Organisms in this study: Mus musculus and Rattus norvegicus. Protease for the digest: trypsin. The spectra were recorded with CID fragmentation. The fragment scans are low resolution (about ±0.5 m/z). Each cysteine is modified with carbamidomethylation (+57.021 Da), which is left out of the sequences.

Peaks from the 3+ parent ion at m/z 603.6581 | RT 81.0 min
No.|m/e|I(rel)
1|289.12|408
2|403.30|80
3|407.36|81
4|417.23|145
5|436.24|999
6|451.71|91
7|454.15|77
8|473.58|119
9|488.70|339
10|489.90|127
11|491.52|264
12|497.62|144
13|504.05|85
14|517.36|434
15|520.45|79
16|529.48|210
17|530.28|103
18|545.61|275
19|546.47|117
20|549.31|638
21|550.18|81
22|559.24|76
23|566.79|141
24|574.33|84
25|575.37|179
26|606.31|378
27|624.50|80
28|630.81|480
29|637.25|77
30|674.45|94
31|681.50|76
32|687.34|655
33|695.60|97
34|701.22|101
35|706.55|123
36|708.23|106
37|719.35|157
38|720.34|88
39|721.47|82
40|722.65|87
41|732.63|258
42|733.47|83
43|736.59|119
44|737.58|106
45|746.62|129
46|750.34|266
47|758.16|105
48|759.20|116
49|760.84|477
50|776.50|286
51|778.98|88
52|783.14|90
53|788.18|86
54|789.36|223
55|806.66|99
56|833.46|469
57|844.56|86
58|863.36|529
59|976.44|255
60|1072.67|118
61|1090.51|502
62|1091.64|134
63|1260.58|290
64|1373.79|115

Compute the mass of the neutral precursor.
The expression (m/z − 1.00728) × 3 evaluates to 1807.952 Da.

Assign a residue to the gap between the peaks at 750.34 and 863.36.
The difference is 113.02, which corresponds to leucine or isoleucine (L/I), residue mass 113.08.

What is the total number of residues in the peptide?
It contains 18 residues.

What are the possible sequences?
FSADTDILLGGLGLFGGR
Confidence: near certain

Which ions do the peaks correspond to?
289.12: y3 | 417.23: y9 2+ | 436.24: y4 | 488.70: b9 2+ | 517.36: b10 2+ | 549.31: y5 | 550.18: y5 isotope | 606.31: y6 | 630.81: b13 2+ | 637.25: b6 | 687.34: b14 2+ | 719.35: y7 | 720.34: y7 isotope | 750.34: b7 | 760.84: b15 2+ | 776.50: y8 | 778.98: y16-H2O 2+ | 788.18: y16 2+ | 789.36: b16 2+ | 833.46: y9 | 863.36: b8 | 976.44: b9 | 1090.51: b11 | 1091.64: b11 isotope | 1260.58: b13 | 1373.79: b14